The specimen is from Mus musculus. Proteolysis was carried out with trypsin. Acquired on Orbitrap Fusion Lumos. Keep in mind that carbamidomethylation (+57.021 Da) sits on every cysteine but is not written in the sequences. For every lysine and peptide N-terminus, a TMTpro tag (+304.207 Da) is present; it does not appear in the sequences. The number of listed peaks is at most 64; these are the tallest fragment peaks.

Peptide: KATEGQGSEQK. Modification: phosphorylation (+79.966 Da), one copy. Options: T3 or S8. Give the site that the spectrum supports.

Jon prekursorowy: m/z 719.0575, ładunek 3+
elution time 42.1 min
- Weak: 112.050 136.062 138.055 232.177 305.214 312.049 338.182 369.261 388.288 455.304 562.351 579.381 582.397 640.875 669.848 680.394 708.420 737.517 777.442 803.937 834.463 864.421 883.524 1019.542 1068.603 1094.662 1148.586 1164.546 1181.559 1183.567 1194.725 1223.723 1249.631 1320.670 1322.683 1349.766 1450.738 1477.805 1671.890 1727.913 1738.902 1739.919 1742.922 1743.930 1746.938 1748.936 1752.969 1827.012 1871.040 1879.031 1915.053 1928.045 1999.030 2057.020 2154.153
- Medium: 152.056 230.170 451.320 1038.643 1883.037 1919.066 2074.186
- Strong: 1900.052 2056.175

Judged by b7++ at 640.875, b4+ at 1038.643 and b6+ at 1223.723, the fit is to S8 and not to T3. S8 is the modified position, so the peptide reads KATEGQGS[Phospho]EQK.

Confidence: 99%
Annotation: 305.21 (whole tag), 369.26 (b1++), 451.32 (y1+), 455.30 (b3++), 562.35 (y2-NH3+), 579.38 (y2+), 640.88 (b7++), 708.42 (y3+), 737.52 (b1+), 777.44 (y4-H3PO4+), 803.94 (b10-H3PO4++), 834.46 (y5-H3PO4+), 1019.54 (y7-H3PO4+), 1038.64 (b4+), 1148.59 (y8-H3PO4+), 1223.72 (b6+), 1249.63 (y9-H3PO4+), 1320.67 (y10-H3PO4+), 1349.77 (b8-H3PO4+)